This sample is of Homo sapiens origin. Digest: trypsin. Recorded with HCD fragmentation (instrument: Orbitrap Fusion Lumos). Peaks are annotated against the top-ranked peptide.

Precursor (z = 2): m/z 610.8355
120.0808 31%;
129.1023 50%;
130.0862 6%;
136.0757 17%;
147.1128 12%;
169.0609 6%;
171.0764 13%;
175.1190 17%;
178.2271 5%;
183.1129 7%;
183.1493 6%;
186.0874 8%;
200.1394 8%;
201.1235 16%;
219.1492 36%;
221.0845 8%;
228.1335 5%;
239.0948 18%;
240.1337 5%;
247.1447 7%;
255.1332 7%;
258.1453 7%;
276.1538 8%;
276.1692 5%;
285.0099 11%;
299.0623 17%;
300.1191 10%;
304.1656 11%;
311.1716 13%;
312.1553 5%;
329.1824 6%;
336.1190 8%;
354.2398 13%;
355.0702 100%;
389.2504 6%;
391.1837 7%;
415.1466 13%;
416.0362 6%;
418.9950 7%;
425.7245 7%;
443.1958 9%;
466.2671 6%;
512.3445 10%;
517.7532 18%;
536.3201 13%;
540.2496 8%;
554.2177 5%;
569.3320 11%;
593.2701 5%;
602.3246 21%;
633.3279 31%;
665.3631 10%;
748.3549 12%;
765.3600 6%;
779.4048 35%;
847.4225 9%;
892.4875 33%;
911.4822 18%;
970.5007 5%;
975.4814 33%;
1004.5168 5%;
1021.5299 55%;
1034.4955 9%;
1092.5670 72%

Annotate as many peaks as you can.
{"y1 +R": 175.1190, "y2 +T": 276.1692, "y3 +L": 389.2504, "y4 +F": 536.3201, "y5 +E": 665.3631, "y6 +N": 779.4048, "y7 +L": 892.4875, "y8 +E": 1021.5299, "y9 +A": 1092.5670, "b2 +KA": 200.1394, "b3 +E": 329.1824, "b2-NH3": 183.1129, "b3-H2O": 311.1716, "b3-NH3": 312.1553, "parent-NH3^2+": 602.3246, "imm F": 120.0808}

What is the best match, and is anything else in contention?
KAELNEFLTR (almost certain, 99%)

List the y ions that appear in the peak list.
y1, y2, y3, y4, y5, y6, y7, y8 and y9.